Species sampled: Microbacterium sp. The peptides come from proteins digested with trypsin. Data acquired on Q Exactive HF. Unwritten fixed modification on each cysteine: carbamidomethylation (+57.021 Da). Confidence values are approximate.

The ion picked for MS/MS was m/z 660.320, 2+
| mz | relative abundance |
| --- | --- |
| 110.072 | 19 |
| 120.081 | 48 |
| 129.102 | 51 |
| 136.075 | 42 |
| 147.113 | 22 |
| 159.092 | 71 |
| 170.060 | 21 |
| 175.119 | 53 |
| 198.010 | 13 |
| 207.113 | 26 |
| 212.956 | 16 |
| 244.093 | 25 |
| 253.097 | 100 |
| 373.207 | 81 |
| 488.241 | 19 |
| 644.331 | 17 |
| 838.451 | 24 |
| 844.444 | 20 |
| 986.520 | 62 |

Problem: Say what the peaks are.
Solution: [(129.102, "y1-H2O"), (147.113, "y1"), (159.092, "immonium W"), (373.207, "y3"), (488.241, "y4"), (644.331, "y6"), (844.444, "y8"), (986.520, "y10")]

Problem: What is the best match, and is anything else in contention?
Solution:
1. WM(ox)AASLGVDPEK [99%]

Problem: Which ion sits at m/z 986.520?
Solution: Assignment for m/z 986.520: y10, i.e. the last 10 residues (AASLGVDPEK), charge 1+.

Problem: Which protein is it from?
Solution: Glutamate ABC transporter substrate-binding protein (NMQ05_06635, A0ACD4BA15, Microbacterium maritypicum), residues 102 to 113 (not unique: other genes encoding it, 1).

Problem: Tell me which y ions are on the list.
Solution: y1, y3, y4, y6, y8 and y10.

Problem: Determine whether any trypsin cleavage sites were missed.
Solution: No missed sites.